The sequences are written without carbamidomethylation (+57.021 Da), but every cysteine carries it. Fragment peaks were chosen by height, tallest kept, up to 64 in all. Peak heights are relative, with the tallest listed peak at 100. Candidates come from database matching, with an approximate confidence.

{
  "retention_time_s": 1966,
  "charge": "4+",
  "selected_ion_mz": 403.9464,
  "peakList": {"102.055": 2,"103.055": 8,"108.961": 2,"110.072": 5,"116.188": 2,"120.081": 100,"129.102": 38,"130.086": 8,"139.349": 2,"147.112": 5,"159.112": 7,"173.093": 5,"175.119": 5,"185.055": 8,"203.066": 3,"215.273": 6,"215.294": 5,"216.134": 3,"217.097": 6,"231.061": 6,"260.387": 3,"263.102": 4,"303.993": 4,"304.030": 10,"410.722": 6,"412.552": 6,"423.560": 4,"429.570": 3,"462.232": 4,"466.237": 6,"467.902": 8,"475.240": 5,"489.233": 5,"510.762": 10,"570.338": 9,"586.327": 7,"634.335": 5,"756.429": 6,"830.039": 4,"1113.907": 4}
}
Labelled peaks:
ion	m/z
y1	147.112
y5	634.335
y7++	410.722
y8++	475.240
y9++	510.762
y11+++	412.552
y13+++	489.233
b2	263.102
y1-H2O	129.102
y1-NH3	130.086
y2-H2O	216.134
y5-CH4SO	570.338
y8-H2O++	466.237
internal DS-H2O	185.055
internal DS	203.066
internal DD	231.061
imm. E	102.055
imm. F	120.081
Top candidate: FDDSKAESVM[Oxidation]RPSK
Confidence in the match: 0.99
Could also be: none
Mods: oxidation on M10 | Molecular formula: C67H109N19O25S | Precursor error: +0.1 ppm | Matched intensity: 68% | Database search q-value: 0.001 | Measured neutral mass: 1611.756 Da | Residues whose order the peaks leave open: S4-K5, S8-V9, M10-S13

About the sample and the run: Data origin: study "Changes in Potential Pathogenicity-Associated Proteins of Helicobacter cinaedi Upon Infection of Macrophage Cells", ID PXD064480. Organism(s): Helicobacter cinaedi CCUG 18818 = ATCC BAA-847. Recorded for this sample: strain: ATCC BAA-847. Proteolysis: trypsin. Spectrometer: Q Exactive HF.